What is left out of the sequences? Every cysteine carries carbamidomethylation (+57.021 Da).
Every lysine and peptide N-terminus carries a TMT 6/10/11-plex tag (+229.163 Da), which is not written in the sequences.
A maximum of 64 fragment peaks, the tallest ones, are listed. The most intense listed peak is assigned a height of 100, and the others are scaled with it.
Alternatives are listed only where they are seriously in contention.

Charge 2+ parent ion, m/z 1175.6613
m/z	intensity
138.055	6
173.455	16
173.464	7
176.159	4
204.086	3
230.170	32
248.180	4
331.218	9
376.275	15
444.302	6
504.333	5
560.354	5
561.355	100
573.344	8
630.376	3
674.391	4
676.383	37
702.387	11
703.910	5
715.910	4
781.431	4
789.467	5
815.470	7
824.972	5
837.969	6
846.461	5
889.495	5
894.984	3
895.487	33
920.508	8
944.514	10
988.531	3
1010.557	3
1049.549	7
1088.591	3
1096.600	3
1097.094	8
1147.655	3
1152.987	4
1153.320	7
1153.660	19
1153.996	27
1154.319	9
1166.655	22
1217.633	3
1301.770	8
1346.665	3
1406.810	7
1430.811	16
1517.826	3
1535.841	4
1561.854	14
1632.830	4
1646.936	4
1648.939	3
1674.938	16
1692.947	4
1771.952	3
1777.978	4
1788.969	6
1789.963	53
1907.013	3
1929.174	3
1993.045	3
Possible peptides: {"TIEELEKEMLN[+0.9840]GQK": "99%"}
Calculated mass: 2349.3070 Da | Matched intensity: 75% | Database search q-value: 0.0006 | Organism: Homo sapiens | Observed mass: 2349.308 Da | Order not shown by the fragments: none
Fragment annotation:
138.055	6	unassigned
173.455	16	unassigned
173.464	7	unassigned
176.159	4	unassigned
204.086	3	unassigned
230.170	32	whole tag
248.180	4	unassigned
331.218	9	b1
376.275	15	y1
444.302	6	b2
504.333	5	y2
560.354	5	unassigned
561.355	100	y3
573.344	8	b3
630.376	3	unassigned
674.391	4	a4
676.383	37	y4
702.387	11	b4
703.910	5	y8++
715.910	4	b8++
781.431	4	b9++
789.467	5	y5
815.470	7	b5
824.972	5	y10++
837.969	6	b10++
846.461	5	unassigned
889.495	5	y11++
894.984	3	unassigned
895.487	33	b11++
920.508	8	y6
944.514	10	b6
988.531	3	unassigned
1010.557	3	y13++
1049.549	7	y7
1088.591	3	unassigned
1096.600	3	unassigned
1097.094	8	unassigned
1147.655	3	unassigned
1152.987	4	unassigned
1153.320	7	unassigned
1153.660	19	unassigned
1153.996	27	unassigned
1154.319	9	unassigned
1166.655	22	precursor-H2O++
1217.633	3	unassigned
1301.770	8	b7
1346.665	3	unassigned
1406.810	7	y8
1430.811	16	b8
1517.826	3	y9-H2O
1535.841	4	y9
1561.854	14	b9
1632.830	4	unassigned
1646.936	4	a10
1648.939	3	y10
1674.938	16	b10
1692.947	4	unassigned
1771.952	3	b11-H2O
1777.978	4	y11
1788.969	6	unassigned
1789.963	53	b11
1907.013	3	y12
1929.174	3	unassigned
1993.045	3	unassigned

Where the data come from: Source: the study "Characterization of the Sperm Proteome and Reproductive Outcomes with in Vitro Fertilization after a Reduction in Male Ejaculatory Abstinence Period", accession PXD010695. Organism of origin: Homo sapiens. The sample: material: sperm from semen; clinical group: normal. The proteins were cleaved with trypsin. Note that the data were acquired on Orbitrap Fusion with HCD fragmentation.